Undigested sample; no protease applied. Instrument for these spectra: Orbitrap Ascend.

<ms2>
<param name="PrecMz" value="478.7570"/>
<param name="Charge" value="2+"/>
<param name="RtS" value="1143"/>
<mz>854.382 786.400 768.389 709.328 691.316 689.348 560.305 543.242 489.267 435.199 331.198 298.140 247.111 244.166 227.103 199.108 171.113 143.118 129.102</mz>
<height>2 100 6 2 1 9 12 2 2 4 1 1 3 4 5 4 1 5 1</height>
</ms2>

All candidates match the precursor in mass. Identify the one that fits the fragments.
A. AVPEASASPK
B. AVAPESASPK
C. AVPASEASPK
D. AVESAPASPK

Answer: A (AVPEASASPK). b and y ions matched: 7 for A, 5 for B, 5 for C and 4 for D.

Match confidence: 99%
Explained peaks: 244.166 is y2; 331.198 is y3; 489.267 is y5; 560.305 is y6; 689.348 is y7; 786.400 is y8; 171.113 is b2; 129.102 is y1-H2O; 768.389 is y8-H2O; 143.118 is a2; 199.108 is internal PE-CO; 227.103 is internal PE; 298.140 is internal PEA; 543.242 is internal PEASAS